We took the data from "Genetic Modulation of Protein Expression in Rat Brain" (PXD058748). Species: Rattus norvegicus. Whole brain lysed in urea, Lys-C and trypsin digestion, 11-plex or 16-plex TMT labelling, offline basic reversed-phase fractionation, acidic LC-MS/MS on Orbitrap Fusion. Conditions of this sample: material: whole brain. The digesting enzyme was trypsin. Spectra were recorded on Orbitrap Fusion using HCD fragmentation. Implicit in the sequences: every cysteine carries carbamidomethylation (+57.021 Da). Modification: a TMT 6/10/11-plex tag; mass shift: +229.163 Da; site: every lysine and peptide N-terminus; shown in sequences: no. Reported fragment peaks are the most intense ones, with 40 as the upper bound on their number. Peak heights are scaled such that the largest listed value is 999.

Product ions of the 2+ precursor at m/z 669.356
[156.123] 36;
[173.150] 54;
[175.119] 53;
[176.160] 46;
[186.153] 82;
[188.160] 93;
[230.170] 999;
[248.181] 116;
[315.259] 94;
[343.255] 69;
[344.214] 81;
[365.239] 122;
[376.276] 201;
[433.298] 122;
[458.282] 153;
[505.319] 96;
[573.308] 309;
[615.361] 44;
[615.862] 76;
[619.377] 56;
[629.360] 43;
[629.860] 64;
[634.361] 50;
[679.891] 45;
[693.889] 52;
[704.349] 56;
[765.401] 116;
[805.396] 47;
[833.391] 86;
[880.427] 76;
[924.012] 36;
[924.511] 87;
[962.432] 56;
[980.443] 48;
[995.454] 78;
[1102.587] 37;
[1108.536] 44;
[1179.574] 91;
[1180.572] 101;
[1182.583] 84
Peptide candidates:
1. IDDMEEK (confidence 80%)
2. LDDMEEK (confidence 20%)
I/L variants: identical fragment masses.
Explained peaks, assuming the first:
376.276,y1
505.319,y2
634.361,y3
765.401,y4
880.427,y5
995.454,y6
343.255,b1
458.282,b2
573.308,b3
704.349,b4
833.391,b5
962.432,b6
315.259,a1
805.396,a5
230.170,whole tag